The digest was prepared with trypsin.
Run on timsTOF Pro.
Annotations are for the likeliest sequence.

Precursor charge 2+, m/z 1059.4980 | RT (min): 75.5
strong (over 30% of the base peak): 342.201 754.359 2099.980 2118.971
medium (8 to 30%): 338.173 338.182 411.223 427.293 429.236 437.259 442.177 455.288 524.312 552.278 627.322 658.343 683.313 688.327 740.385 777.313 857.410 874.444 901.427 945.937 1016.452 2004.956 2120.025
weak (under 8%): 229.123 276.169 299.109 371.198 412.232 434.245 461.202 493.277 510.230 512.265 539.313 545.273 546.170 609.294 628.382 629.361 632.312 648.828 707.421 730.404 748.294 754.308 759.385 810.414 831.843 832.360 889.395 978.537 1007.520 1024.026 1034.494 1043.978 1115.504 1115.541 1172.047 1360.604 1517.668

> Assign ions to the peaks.
338.18 -> y2 +YR; 552.28 -> y4 +DV; 683.31 -> y5 +M; 754.36 -> y6 +A; 901.43 -> y7 +F; 1016.45 -> y8 +D; 1360.60 -> y11 +NMV; 832.36 -> y14++ +SDT; 342.20 -> b3 +LDL; 455.29 -> b4 +L; 524.31 -> b5-H2O; 740.39 -> b7-H2O; 427.29 -> a4; 429.24 -> int. DLLS

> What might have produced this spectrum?
LDLLSDTNMVDFAMDVYR (very high)

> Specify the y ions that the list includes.
y2, y4, y5, y6, y7, y8, y11 and y14.

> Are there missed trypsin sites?
No.

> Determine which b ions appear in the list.
b3 and b4.